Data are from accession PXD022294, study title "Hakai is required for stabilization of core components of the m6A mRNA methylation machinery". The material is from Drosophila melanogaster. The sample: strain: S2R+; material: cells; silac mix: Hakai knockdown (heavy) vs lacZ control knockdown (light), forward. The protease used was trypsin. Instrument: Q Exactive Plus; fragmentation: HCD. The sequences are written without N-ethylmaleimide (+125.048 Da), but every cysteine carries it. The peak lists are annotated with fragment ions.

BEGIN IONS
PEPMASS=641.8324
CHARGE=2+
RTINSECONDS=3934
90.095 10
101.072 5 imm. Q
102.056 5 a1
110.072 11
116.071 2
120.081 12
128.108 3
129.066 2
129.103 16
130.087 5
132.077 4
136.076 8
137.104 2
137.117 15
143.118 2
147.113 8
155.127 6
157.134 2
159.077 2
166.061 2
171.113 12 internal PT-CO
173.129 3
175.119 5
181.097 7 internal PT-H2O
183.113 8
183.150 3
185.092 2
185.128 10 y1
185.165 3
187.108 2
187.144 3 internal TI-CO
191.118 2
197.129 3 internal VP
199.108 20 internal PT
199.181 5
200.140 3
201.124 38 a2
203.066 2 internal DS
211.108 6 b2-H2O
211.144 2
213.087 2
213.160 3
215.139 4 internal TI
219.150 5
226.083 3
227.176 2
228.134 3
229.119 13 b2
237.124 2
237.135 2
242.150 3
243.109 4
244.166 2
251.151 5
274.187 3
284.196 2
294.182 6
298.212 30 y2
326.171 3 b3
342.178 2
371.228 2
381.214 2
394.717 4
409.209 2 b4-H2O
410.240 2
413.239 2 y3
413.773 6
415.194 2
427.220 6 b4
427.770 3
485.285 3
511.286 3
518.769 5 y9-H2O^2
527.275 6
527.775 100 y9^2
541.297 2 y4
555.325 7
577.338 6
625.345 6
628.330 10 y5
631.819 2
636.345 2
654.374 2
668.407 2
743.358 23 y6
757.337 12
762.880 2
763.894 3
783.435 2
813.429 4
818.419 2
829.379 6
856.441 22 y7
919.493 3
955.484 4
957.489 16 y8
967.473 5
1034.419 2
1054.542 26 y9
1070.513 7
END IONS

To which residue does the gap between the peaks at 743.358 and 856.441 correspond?
The difference is 113.083, which corresponds to leucine or isoleucine (L/I), residue mass 113.084.

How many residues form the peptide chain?
11 residues.

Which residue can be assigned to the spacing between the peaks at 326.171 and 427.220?
The separation is 101.049, consistent with threonine (T) at residue mass 101.048.

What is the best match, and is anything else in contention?
EVPTIDSQDIR[Label:13C(6)15N(4)]
Confidence: near certain, 99%

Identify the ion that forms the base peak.
The peak at m/z 527.775 is assigned to y9^2, which represents the last 9 residues (PTIDSQDIR), charge 2+.

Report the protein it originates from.
Transcription termination factor 5, mitochondrial (mTerf5, Q9VEB4), residues 271 to 281.

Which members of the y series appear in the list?
y1, y2, y3, y4, y5, y6, y7, y8 and y9.

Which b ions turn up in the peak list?
b2, b3 and b4.